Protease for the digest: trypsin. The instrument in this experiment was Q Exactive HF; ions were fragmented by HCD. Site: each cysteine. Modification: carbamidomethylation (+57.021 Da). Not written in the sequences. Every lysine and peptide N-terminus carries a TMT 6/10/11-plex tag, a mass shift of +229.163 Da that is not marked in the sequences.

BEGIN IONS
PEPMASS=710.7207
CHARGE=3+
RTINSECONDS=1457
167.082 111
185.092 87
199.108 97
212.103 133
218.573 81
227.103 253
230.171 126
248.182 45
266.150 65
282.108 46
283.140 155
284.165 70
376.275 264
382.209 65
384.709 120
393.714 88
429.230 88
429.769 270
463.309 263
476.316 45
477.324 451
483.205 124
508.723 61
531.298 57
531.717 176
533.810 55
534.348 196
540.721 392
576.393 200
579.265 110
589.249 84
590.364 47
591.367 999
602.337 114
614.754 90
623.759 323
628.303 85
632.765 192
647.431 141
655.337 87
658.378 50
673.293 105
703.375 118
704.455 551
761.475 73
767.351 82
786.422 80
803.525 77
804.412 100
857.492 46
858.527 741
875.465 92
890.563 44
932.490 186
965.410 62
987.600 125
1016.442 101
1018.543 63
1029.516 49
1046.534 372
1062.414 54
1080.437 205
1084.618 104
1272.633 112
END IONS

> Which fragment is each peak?
858.527 [y6]; 477.324 [y2]; 1046.534 [b9]; 429.769 [y6 2+]; 376.275 [y1]; 576.393 [y3]; 932.490 [b8]; 283.140 [internal PNA]; 647.431 [y4]; 230.171 [tag ion]; 602.337 [b4]; 1272.633 [b11]; 1084.618 [y8]; 875.465 [b7]; 786.422 [b6-H2O]; 761.475 [y5]; 382.209 [internal PNAV]; 1018.543 [a9]; 531.298 [b3]; 533.810 [y8-H2O 2+]; 1029.516 [b9-NH3]

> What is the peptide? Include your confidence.
TEAATTAGNPEPNAVTK [0.99]